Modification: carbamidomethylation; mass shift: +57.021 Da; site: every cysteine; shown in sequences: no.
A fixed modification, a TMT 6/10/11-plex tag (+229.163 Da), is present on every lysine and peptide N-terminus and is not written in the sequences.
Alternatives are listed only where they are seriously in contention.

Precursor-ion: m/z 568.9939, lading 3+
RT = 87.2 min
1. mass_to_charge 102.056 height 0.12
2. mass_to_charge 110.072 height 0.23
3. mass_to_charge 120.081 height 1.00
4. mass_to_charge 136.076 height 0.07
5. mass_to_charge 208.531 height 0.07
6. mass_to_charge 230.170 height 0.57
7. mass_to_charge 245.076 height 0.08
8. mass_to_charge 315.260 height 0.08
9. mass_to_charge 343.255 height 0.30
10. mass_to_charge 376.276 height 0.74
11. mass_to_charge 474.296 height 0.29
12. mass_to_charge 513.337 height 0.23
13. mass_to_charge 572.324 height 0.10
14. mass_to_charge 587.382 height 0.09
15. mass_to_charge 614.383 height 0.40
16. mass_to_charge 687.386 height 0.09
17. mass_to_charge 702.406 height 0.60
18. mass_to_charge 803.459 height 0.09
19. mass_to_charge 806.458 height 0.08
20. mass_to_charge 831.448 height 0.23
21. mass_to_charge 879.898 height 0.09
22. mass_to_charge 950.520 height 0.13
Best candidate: IMLDEFITHK - 0.99
Mods: only the fixed ones; Theoretical neutral mass: 1703.9686 Da; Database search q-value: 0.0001; Protein: Alcohol dehydrogenase 8a (adh8a, Q6P0S5); Protein's organism: Danio rerio; Order taken from the database: F6-I7
Peak identities: 102.056 = imm E, 110.072 = imm H, 120.081 = imm F, 230.170 = whole tag, 245.076 = int. DE, 315.260 = a1, 343.255 = b1, 376.276 = y1, 474.296 = b2, 513.337 = y2, 587.382 = b3, 614.383 = y3, 702.406 = b4, 803.459 = a5, 831.448 = b5

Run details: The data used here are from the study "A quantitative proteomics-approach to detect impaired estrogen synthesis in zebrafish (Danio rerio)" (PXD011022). The origin of the sample is Danio rerio. Sample conditions: material: liver; time: 21 days exposure. Peptides were generated by digestion with trypsin. What were the spectra measured on? Q Exactive.